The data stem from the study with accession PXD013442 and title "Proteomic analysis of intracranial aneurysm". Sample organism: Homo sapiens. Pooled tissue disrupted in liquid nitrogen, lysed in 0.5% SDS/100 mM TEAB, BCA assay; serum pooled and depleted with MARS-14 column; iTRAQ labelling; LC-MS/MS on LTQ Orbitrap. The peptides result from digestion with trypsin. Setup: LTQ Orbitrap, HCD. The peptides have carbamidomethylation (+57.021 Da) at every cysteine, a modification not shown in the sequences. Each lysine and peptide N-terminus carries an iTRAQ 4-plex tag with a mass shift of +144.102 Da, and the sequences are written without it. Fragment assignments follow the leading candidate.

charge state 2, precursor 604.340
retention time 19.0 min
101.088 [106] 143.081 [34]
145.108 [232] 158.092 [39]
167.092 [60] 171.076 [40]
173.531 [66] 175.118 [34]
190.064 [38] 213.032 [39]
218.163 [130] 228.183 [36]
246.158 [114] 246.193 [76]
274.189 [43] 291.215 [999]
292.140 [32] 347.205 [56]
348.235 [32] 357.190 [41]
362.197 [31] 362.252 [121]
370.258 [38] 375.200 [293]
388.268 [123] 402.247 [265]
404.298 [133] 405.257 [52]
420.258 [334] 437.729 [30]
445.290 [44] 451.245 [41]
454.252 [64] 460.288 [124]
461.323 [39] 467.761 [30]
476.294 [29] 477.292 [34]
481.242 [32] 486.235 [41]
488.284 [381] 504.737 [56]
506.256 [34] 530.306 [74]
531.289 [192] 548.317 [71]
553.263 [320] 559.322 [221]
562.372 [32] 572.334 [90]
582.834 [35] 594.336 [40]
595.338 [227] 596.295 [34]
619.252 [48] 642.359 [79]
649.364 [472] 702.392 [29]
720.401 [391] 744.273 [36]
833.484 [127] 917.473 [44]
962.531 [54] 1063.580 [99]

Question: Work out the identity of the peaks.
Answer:
intact tag: 145.11
a1: 218.16
b1: 246.16
y1-NH3: 274.19
y1: 291.22
a2: 347.21
b2-H2O: 357.19
b2: 375.20
y2-H2O: 402.25
y2: 420.26
a3: 460.29
b3: 488.28
y3-H2O: 530.31
y3-NH3: 531.29
y3: 548.32
b4: 559.32
precursor-H2O++: 595.34
b5-H2O: 642.36
y4: 649.36
y5-H2O: 702.39
y5: 720.40
y6: 833.48
b7: 917.47
y7: 962.53

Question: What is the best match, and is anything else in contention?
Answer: TELATQEK
Chance of being right: 99%